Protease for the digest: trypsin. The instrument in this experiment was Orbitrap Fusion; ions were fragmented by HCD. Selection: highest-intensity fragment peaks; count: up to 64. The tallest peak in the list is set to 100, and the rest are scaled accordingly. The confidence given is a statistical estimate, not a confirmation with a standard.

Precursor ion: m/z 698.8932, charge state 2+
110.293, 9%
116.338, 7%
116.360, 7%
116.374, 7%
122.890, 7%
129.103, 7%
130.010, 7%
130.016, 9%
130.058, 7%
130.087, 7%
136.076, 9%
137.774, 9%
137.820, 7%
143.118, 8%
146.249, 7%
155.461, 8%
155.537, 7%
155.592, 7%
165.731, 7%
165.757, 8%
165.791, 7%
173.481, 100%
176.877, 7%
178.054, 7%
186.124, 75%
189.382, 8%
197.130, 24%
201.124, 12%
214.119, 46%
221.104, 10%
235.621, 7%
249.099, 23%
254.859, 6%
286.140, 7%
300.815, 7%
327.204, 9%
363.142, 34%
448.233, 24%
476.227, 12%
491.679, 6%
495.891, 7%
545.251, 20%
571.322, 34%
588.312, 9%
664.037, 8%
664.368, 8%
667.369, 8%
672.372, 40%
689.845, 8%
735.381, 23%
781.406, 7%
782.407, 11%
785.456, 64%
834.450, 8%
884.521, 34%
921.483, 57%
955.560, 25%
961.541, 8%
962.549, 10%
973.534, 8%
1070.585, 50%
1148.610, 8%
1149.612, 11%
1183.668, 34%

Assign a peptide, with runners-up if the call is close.
NVLDAVLTPVAER
Confidence: high, 99%

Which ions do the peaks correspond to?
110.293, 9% [unassigned]
116.338, 7% [unassigned]
116.360, 7% [unassigned]
116.374, 7% [unassigned]
122.890, 7% [unassigned]
129.103, 7% [unassigned]
130.010, 7% [unassigned]
130.016, 9% [unassigned]
130.058, 7% [unassigned]
130.087, 7% [unassigned]
136.076, 9% [unassigned]
137.774, 9% [unassigned]
137.820, 7% [unassigned]
143.118, 8% [unassigned]
146.249, 7% [unassigned]
155.461, 8% [unassigned]
155.537, 7% [unassigned]
155.592, 7% [unassigned]
165.731, 7% [unassigned]
165.757, 8% [unassigned]
165.791, 7% [unassigned]
173.481, 100% [unassigned]
176.877, 7% [unassigned]
178.054, 7% [unassigned]
186.124, 75% [a_2]
189.382, 8% [unassigned]
197.130, 24% [unassigned]
201.124, 12% [unassigned]
214.119, 46% [b_2]
221.104, 10% [unassigned]
235.621, 7% [unassigned]
249.099, 23% [unassigned]
254.859, 6% [unassigned]
286.140, 7% [int. DAV]
300.815, 7% [unassigned]
327.204, 9% [b_3]
363.142, 34% [unassigned]
448.233, 24% [unassigned]
476.227, 12% [unassigned]
491.679, 6% [unassigned]
495.891, 7% [unassigned]
545.251, 20% [unassigned]
571.322, 34% [y_5]
588.312, 9% [unassigned]
664.037, 8% [unassigned]
664.368, 8% [unassigned]
667.369, 8% [unassigned]
672.372, 40% [y_6]
689.845, 8% [unassigned]
735.381, 23% [unassigned]
781.406, 7% [unassigned]
782.407, 11% [unassigned]
785.456, 64% [y_7]
834.450, 8% [unassigned]
884.521, 34% [y_8]
921.483, 57% [unassigned]
955.560, 25% [y_9]
961.541, 8% [unassigned]
962.549, 10% [unassigned]
973.534, 8% [unassigned]
1070.585, 50% [y_10]
1148.610, 8% [unassigned]
1149.612, 11% [unassigned]
1183.668, 34% [y_11]

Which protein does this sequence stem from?
endopeptidase La (DVU_1893, Q72AU7), residues 246 to 258.

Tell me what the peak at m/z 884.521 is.
m/z 884.521 is identified as y_8, representing the last 8 residues (VLTPVAER), charge 1+.

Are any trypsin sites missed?
No, none.